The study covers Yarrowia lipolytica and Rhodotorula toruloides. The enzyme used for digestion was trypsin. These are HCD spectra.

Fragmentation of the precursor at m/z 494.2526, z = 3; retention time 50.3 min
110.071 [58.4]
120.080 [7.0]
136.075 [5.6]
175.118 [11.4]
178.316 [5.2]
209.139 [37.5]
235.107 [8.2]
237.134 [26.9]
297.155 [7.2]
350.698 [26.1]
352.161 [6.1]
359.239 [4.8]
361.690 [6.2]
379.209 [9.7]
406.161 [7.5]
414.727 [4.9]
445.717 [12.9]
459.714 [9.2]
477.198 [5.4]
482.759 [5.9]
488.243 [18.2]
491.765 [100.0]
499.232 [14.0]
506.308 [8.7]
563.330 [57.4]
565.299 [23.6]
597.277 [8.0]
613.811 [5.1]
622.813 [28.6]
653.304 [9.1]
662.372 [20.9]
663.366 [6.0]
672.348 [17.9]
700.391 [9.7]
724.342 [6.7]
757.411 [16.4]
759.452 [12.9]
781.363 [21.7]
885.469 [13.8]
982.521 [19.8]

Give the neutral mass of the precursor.
With 1.00728 as the proton mass, (m/z − 1.00728) × 3 = 1479.736 Da.

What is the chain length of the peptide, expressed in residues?
Residues: 14.

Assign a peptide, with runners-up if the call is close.
  HVDFPGAGHGFAIR (0.99)

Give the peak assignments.
y10++ at 491.765, immonium H at 110.071, y5 at 563.330, a2 at 209.139, y12++ at 622.813, b2 at 237.134, y6++ at 350.698, y11++ at 565.299, b8 at 781.363, y10 at 982.521, y13++ at 672.348, y7 at 757.411, b4 at 499.232, y9 at 885.469, y1 at 175.118, y7++ at 379.209, y6 at 700.391, b9++ at 459.714, b6 at 653.304, y4 at 506.308, b12++ at 597.277, immonium F at 120.080, b7 at 724.342, b3 at 352.161, y12-H2O++ at 613.811, y8++ at 414.727, y3 at 359.239

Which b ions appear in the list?
b2, b3, b4, b6, b7, b8, b9 and b12.

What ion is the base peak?
The ion at m/z 491.765 is y10++, corresponding to the last 10 residues (PGAGHGFAIR), charge 2+.

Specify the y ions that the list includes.
y1, y3, y4, y5, y6, y7, y8, y9, y10, y11, y12 and y13.